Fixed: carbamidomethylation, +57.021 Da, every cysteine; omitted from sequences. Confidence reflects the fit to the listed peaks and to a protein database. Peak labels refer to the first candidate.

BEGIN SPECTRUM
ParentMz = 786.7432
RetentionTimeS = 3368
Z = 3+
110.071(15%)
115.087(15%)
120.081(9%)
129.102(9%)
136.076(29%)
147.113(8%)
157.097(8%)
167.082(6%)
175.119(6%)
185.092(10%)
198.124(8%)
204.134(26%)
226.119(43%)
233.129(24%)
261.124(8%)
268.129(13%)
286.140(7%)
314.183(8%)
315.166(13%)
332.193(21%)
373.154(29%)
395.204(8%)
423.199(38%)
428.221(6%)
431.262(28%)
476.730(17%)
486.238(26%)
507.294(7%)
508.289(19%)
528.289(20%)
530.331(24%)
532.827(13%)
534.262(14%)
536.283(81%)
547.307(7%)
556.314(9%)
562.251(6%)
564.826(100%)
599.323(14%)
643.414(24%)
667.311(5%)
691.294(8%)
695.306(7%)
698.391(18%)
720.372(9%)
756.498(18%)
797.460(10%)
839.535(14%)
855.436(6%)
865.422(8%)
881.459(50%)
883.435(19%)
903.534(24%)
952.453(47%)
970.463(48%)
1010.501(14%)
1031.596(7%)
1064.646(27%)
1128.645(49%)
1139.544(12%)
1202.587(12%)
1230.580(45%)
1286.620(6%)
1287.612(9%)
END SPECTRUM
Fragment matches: 147.113: y(1); 204.134: y(2); 332.193: y(3); 431.262: y(4); 530.331: y(5); 643.414: y(6); 756.498: y(7); 903.534: y(8); 1031.596: y(9); 1128.645: y(10); 564.826: y(10) 2+; 286.140: b(3); 423.199: b(4); 536.283: b(5); 720.372: b(7); 883.435: b(8); 970.463: b(9); 534.262: b(10) 2+; 1230.580: b(11); 129.102: y(1)-H2O; 314.183: y(3)-H2O; 315.166: y(3)-NH3; 839.535: y(8)-CH4SO; 1064.646: y(10)-CH4SO; 532.827: y(10)-CH4SO 2+; 556.314: y(10)-NH3 2+; 268.129: b(3)-H2O; 865.422: b(8)-H2O; 952.453: b(9)-H2O; 476.730: b(9)-H2O 2+; 395.204: a(4); 508.289: a(5); 855.436: a(8); 1202.587: a(11); 157.097: internal PS-CO; 167.082: internal PS-H2O; 185.092: internal PS; 198.124: internal PQ-CO; 226.119: internal PQ; 233.129: internal PY-CO; 261.124: internal PY; 373.154: internal PQM(ox); 486.238: internal PYPQ; 599.323: internal PQM(ox)II; 695.306: internal PSYSPY; 698.391: internal PQM(ox)IIV; 110.071: imm. H; 136.076: imm. Y
Rank 1: N(deam)GLHLPSYSPYPQM(ox)IIVVQGK
Certainty: firm
Molecular formula: C108H168N26O31S
Monoisotopic mass: 2357.2090 Da
Precursor error: -0.5 ppm
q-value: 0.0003
Source protein: Cupin type-1 domain-containing protein (GLYMA_13G123500, A0A0R0GMV1)
Position in protein: 79-99

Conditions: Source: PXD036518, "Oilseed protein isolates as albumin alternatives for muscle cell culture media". Conditions of this sample: organism: Glycine max; material: soybean protein isolate; extract: alkaline extraction, acid precipitation, soluble at pH 7.2, ultrafiltration 3 kDa. Proteins were cut into peptides with trypsin. Mass spectrometer Orbitrap Exploris 480, fragmentation HCD.